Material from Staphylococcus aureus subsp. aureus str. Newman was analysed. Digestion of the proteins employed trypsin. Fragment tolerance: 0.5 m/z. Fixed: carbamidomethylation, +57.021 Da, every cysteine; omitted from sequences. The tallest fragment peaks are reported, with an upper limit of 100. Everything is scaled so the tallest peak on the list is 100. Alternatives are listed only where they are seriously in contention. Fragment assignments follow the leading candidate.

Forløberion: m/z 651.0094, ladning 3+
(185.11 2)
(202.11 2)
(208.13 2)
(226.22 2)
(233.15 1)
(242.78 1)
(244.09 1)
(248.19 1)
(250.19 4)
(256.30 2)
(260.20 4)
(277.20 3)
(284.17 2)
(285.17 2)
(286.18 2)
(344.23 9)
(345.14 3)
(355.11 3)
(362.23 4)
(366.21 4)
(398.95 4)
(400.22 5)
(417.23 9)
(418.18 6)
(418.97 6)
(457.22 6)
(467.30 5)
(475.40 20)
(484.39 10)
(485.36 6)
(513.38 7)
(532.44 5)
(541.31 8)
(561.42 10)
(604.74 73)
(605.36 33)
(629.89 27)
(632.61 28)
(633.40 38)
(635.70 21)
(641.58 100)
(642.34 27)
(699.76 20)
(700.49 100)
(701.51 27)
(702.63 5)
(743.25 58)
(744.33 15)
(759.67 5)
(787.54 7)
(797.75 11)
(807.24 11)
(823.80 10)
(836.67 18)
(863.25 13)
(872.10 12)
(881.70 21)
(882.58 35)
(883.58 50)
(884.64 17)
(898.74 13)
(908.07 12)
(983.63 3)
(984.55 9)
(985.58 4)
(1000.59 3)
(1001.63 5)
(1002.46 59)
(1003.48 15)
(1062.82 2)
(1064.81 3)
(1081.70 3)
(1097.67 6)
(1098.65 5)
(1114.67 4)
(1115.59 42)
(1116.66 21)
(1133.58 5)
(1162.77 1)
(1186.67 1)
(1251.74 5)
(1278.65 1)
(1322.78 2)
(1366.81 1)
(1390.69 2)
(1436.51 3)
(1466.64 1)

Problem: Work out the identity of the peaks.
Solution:
mz,ion
226.22,y2
277.20,b2-H2O
366.21,b3
418.97,y7^2
475.40,y8^2
513.38,b4
561.42,y10^2
604.74,y11^2
700.49,y6
701.51,y6 13C
743.25,b6
744.33,b6 13C
807.24,b14^2
836.67,y7
984.55,b9-H2O
985.58,b9-H2O 13C
1002.46,b9
1003.48,b9 13C
1064.81,y9
1115.59,b10
1116.66,b10 13C
1251.74,b11

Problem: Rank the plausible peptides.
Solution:
1. R(+10.01)QAFDDSGDLK(+8.01)PYTIAK(+8.01) (99%)

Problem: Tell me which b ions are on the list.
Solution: b3, b4, b6, b9, b10, b11 and b14.

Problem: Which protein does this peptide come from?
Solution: Uncharacterized protein (NWMN_2048, A0A0H3KI18), residues 118 to 134.

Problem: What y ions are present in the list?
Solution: y2, y6, y7, y8, y9, y10 and y11.

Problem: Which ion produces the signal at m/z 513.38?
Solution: Ion b4 is the peak at m/z 513.38: the first 4 residues (RQAF), charge 1+.